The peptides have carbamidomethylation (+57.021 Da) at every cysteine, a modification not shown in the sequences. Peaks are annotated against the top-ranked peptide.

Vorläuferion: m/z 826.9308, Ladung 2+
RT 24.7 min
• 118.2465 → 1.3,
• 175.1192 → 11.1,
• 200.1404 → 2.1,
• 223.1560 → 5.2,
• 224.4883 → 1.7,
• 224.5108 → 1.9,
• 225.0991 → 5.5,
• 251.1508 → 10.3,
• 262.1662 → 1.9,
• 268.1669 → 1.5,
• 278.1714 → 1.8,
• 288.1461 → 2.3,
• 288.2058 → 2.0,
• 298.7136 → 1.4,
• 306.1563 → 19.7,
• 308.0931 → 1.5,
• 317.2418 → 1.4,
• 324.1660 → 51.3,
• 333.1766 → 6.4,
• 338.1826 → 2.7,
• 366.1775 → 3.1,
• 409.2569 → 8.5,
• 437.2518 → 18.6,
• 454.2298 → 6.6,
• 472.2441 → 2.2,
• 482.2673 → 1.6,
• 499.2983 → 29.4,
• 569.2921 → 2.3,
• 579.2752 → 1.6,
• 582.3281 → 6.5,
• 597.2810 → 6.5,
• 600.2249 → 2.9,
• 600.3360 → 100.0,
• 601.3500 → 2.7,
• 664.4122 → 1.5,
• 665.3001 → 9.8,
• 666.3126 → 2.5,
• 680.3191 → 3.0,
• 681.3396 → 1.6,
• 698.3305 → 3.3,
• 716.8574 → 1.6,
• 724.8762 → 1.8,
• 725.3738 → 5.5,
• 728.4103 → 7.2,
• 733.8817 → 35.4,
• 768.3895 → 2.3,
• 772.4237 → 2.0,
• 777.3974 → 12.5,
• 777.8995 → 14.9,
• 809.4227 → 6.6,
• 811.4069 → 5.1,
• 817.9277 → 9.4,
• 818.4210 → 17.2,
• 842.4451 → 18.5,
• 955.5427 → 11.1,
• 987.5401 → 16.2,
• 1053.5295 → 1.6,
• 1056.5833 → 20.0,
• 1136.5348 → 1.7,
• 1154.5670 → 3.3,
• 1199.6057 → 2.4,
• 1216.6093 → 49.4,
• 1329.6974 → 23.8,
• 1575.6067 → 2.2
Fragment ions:
175.1192: y1 +R
288.2058: y2 +I
499.2983: y4 +PN
728.4103: y6 +QT
842.4451: y7 +N
955.5427: y8 +L
1056.5833: y9 +T
1216.6093: y10 +C
1329.6974: y11 +L
733.8817: y12++ +H
777.3974: y13++ +S
324.1660: b3 +VSH
437.2518: b4 +L
597.2810: b5 +C
698.3305: b6 +T
811.4069: b7 +L
1053.5295: b9 +NQ
1154.5670: b10 +T
482.2673: y4-NH3
582.3281: y5-H2O
1199.6057: y10-NH3
724.8762: y12-H2O++
725.3738: y12-NH3++
768.3895: y13-H2O++
306.1563: b3-H2O
579.2752: b5-H2O
680.3191: b6-H2O
454.2298: b8-H2O++
1136.5348: b10-H2O
409.2569: a4
817.9277: prec-H2O++
818.4210: prec-NH3++
223.1560: int HL-CO
225.0991: int SH
251.1508: int HL
338.1826: int SHL
777.8995: y13++ M+1
Sequences that fit:
* VSHLCTLNQTPNIR: 0.99
Elemental formula: C69H117N23O22S
Precursor mass error: +0.4 ppm
Intensity explained: 71%
Cleavages seen: 12 of 13
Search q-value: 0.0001
Protein match: Peptidase S1 domain-containing protein (PSYICH_LOCUS1643, A0A9P0CAT5)
Position in protein: 186-199
Protein's organism: Psylliodes chrysocephalus
Stretches of unproven order: P11-N12

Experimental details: The sample analysed here came from Psylliodes chrysocephalus. Sample details: material: whole body, adult females (pool of 4). Proteolytic enzyme: trypsin. Tandem mass spectra were obtained on Q Exactive by means of HCD fragmentation.